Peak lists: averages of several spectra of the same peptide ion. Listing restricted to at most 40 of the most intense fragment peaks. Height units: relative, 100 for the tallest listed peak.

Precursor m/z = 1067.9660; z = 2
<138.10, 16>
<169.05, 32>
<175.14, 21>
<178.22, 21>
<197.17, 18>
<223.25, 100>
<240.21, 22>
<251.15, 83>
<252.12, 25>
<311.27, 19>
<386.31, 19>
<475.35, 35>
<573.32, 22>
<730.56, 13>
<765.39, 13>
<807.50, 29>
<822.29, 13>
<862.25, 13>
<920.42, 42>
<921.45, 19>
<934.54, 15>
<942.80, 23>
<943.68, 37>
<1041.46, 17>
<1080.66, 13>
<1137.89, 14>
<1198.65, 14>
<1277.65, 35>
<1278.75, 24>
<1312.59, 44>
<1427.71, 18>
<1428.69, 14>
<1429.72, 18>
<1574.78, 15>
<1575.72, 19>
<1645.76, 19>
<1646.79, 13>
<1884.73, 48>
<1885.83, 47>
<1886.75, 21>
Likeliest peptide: HLPAAAFDNYDIC[Carbamidomethyl]GDANDR
Conf.: near certain
Mods: carbamidomethylation on C13 | Molecular formula: C90H131N27O32S | Calculated monoisotopic mass: 2133.9174 Da | Share of listed intensity explained: 60% | Cleavages seen: 9 of 18
Peak annotations: y1 = 175.14, a2 = 223.25, b2 = 251.15, y3-18 = 386.31, y4 = 475.35, y5-17 = 573.32, y7 = 807.50, y8 = 920.42, y8 iso1 = 921.45, y17^2 = 942.80, y10 or b11-17 = 1198.65, y11 = 1312.59, y12 = 1427.71, y12 iso1 = 1428.69, y13 = 1574.78, y14 = 1645.76, y14 iso1 = 1646.79, y17 = 1884.73, y17 iso1 = 1885.83

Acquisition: The specimen is from Zea mays. Spectra were acquired by HCD fragmentation. MS2 resolution: low (0.5 m/z tolerance).